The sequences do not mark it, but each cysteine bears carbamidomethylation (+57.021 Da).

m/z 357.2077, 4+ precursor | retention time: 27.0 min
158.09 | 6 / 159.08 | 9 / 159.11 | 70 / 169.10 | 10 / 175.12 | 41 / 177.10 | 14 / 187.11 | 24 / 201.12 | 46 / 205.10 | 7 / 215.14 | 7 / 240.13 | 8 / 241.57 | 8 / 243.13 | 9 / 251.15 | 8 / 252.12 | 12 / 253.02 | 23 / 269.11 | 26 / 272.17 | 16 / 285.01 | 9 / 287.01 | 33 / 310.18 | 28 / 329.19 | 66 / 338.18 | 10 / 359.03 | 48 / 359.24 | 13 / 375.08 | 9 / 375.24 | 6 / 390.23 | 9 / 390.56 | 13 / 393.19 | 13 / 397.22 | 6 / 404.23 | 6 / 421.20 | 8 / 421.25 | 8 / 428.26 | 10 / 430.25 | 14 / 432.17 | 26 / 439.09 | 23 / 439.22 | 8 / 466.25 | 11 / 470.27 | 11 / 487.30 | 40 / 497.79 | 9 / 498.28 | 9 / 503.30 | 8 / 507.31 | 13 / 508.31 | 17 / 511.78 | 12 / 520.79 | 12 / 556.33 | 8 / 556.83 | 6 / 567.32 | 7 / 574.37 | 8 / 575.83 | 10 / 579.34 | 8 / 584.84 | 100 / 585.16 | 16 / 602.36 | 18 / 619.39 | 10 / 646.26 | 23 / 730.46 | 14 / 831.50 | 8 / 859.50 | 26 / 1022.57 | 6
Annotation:
310.18: y2 +YK
439.22: y3 +E
567.32: y4 +K
556.33: y9^2
584.84: y10^2 +G
390.23: y10^3
159.08: b2 +AS
859.50: b9
430.25: b9^2
421.20: y3-H2O
575.83: y10-H2O^2
240.13: b3-H2O
421.25: b9-H2O^2
831.50: a9
375.24: internal-GFK(+42.05)
390.56: y10^3 13C
Call: ASVGFK(+42.05)AGVKEYK [medium, 80%]
Neutral mass: 1424.802 Da

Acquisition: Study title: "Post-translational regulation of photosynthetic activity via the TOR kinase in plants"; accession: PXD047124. Sample from Nicotiana benthamiana. Agroinfiltrated leaves; biotin-labelled proteins enriched on streptavidin beads, or GFP-fusions immunoprecipitated with anti-GFP nanobody beads; on-bead or S-trap trypsin digestion; C18 nanoLC, Q Exactive Plus positive mode, top-10 DDA. Recorded for this sample: material: leaf; treatment: vehicle (DMSO). The protein sample was treated with trypsin for digestion. Tandem mass spectra were obtained by HCD.